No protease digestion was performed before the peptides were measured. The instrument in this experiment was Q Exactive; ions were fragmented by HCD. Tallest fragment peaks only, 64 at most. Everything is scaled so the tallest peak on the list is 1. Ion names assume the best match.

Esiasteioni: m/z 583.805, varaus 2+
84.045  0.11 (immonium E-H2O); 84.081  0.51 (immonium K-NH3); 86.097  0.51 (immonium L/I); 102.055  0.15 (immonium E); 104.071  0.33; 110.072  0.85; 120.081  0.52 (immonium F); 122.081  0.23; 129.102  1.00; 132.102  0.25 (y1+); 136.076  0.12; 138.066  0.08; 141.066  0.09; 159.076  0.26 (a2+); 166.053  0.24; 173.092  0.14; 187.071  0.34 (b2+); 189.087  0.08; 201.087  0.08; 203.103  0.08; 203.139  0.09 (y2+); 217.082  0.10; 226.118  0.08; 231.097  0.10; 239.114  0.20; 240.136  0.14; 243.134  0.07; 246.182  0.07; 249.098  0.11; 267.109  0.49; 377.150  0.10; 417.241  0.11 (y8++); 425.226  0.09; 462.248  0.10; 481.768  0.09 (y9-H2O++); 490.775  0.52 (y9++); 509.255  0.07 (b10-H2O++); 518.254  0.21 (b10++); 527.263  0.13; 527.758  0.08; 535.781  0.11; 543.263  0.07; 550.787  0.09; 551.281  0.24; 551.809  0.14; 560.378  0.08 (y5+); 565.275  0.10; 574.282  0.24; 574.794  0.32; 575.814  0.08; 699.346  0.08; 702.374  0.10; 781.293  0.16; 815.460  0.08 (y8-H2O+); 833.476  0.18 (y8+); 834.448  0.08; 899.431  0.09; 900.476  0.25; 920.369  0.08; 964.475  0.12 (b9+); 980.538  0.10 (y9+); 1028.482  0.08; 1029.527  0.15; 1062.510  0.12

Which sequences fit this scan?
GEFGSEKKTAL [very high]